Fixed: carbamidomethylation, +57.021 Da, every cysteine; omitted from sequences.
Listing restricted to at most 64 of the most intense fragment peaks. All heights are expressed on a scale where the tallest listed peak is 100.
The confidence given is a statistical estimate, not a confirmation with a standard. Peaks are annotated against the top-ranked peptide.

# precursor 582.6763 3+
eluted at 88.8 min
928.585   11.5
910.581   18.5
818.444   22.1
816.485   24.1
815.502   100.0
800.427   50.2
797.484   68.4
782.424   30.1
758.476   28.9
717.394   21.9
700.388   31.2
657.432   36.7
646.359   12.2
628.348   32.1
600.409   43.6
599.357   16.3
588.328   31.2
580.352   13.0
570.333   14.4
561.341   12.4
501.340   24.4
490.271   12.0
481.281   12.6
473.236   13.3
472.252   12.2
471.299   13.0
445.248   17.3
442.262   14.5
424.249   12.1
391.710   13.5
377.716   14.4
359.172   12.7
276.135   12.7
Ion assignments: y5 at 501.34; y6 at 600.41; y7 at 657.43; y8 at 758.48; y9 at 815.50; y10 at 928.59; b2 at 276.14; b4 at 490.27; b6 at 646.36; b7 at 717.39; b8 at 818.44; y9-H2O at 797.48; y10-H2O at 910.58; b3-H2O at 359.17; b4-H2O at 472.25; b4-NH3 at 473.24; b6-H2O at 628.35; b8-H2O at 800.43
Potential peptides:
1. QFTLVGATIGTGVLAVAK (confidence 0.99)
Mods: none | Formula: C80H136N20O23 | Monoisotopic mass: 1745.0087 Da | Explained intensity: 66% | Bond coverage: 10 of 17 | From protein: Uncharacterized protein (A0A6M4B9K2) | Neutral mass: 1745.007 Da | Specificity: one end was not made by the enzyme | Order not shown by the fragments: Q1-F2, T3-L4, V5-G6, L14-K18

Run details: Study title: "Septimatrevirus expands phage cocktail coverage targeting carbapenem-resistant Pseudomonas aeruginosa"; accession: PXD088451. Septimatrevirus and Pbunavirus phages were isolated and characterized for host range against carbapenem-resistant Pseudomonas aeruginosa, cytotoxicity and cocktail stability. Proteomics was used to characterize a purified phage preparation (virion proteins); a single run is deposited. The protease here was trypsin. Recorded on timsTOF HT.